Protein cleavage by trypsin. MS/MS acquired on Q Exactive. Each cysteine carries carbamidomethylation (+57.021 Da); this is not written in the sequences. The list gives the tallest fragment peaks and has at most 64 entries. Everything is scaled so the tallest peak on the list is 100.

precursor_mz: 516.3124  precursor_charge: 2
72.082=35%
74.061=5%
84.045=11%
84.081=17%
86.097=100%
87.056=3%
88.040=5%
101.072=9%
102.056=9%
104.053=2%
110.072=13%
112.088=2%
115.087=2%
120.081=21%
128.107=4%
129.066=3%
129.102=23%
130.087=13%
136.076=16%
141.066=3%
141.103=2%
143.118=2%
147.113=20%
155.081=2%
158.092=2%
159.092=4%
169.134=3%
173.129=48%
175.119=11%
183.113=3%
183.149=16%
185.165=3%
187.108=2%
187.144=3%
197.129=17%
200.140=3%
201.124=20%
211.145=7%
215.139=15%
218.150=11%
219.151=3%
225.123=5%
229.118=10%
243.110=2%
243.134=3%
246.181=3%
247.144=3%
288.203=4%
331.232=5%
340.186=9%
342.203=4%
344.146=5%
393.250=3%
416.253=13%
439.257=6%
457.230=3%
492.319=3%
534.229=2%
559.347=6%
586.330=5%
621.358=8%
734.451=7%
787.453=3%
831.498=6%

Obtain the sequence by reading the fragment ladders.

Precursor: m/z 516.3124; charge: 2+; neutral mass: 1030.610 Da.

y ladder from the C-terminus, baseline water + proton = 19.018:
y1 147.113: +128.095 = K
y2 246.181: +99.068 = V
y3 393.250: +147.069 = F
y4 492.319: +99.069 = V
y5 621.358: +129.039 = E
y6 734.451: +113.093 = L/I
y7 831.498: +97.047 = P
Gap from the last y ion to MH+: 200.12 = maybe L/I + S, or T + V; order not shown

Sequence with mass gaps: <gap 200.12>PLEVFVK. Read L as L or I.

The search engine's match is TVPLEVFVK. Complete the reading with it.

- TV: calculated 200.116, observed 200.12
Total: 1030.606 Da calculated, 1030.610 Da from the precursor.

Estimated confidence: 0.99
Fragment annotation: 72.08 V immonium, 74.06 a1, 84.05 E-H2O immonium, 84.08 K-NH3 immonium, 86.10 L/I immonium, 102.06 E immonium, 120.08 F immonium, 129.10 y1-H2O, 130.09 y1-NH3, 147.11 y1, 169.13 internal VP-CO, 173.13 a2, 183.11 b2-H2O, 183.15 internal PL-CO, 197.13 internal VP, 201.12 b2, 211.15 internal PL, 215.14 internal LE-CO, 219.15 internal VF-CO, 225.12 internal LE-H2O, 229.12 internal EV, 243.13 internal LE, 246.18 y2, 247.14 internal VF, 340.19 internal PLE, 342.20 internal LEV, 393.25 y3, 416.25 y7++, 439.26 internal VPLE, 492.32 y4, 621.36 y5, 734.45 y6, 831.50 y7